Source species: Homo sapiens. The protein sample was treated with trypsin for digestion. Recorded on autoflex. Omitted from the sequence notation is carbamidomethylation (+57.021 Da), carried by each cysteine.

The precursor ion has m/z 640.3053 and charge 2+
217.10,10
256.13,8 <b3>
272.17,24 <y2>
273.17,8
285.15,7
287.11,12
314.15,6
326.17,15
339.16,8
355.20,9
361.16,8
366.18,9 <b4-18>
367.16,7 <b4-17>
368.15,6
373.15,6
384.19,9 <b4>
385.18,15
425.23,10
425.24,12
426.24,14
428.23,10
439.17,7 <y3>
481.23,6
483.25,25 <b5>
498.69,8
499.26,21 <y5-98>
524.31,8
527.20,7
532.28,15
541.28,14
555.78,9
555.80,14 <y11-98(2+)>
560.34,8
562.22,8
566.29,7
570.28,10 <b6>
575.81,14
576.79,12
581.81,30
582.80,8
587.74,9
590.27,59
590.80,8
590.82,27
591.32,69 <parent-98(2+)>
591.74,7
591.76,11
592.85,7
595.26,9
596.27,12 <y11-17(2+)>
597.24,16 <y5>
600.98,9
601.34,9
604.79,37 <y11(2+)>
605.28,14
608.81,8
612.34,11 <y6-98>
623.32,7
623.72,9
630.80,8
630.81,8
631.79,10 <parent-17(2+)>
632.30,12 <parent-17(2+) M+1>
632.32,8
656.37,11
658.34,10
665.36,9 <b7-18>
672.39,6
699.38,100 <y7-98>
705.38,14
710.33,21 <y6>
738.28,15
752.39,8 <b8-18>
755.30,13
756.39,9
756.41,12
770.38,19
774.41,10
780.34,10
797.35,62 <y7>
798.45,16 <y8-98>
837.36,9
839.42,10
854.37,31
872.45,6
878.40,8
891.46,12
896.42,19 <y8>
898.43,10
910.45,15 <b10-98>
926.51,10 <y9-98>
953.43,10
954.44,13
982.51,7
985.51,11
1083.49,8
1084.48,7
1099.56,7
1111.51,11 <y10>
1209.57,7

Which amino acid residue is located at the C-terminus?
Arginine, written R.

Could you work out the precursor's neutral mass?
1278.596 Da, calculated as (m/z − 1.00728) × 2.

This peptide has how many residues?
It has 12 residues.

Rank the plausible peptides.
APSQVSISAS(ph)PR
How sure: very strong